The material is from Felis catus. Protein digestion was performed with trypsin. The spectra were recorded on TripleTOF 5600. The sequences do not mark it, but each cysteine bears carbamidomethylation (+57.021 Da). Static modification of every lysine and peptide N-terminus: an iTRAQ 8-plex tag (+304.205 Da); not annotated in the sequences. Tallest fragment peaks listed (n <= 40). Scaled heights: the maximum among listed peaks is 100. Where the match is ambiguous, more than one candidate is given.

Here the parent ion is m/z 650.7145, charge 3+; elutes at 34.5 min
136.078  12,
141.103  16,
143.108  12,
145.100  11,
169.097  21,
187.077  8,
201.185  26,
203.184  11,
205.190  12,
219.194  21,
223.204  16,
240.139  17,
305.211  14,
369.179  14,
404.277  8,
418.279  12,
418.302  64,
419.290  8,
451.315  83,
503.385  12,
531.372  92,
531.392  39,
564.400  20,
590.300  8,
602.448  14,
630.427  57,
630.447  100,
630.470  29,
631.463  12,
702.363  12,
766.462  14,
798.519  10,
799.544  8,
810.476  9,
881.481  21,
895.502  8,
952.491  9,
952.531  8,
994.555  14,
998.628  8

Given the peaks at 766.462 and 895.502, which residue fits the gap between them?
Gap 129.040: glutamate (E), residue mass 129.043.

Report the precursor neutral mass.
Applying (m/z − 1.00728) × 3 yields 1949.122 Da.

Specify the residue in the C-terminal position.
Lysine (K).

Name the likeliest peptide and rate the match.
LLVPAAEGEDSLK (0.99)

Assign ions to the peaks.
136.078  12 [n/a],
141.103  16 [int PA-CO],
143.108  12 [n/a],
145.100  11 [n/a],
169.097  21 [int PA],
187.077  8 [n/a],
201.185  26 [n/a],
203.184  11 [n/a],
205.190  12 [n/a],
219.194  21 [n/a],
223.204  16 [n/a],
240.139  17 [n/a],
305.211  14 [tag ion],
369.179  14 [int PAAE],
404.277  8 [n/a],
418.279  12 [n/a],
418.302  64 [b1],
419.290  8 [n/a],
451.315  83 [y1],
503.385  12 [a2],
531.372  92 [b2],
531.392  39 [n/a],
564.400  20 [y2],
590.300  8 [n/a],
602.448  14 [a3],
630.427  57 [n/a],
630.447  100 [b3],
630.470  29 [n/a],
631.463  12 [n/a],
702.363  12 [n/a],
766.462  14 [y4],
798.519  10 [n/a],
799.544  8 [n/a],
810.476  9 [n/a],
881.481  21 [n/a],
895.502  8 [y5],
952.491  9 [n/a],
952.531  8 [y6],
994.555  14 [n/a],
998.628  8 [b7]

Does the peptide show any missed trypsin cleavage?
No.

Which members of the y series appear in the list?
y1, y2, y4, y5 and y6.

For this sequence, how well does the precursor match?
A theoretical m/z of 650.7171 puts the error at -4.0 ppm.

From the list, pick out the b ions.
b1, b2, b3 and b7.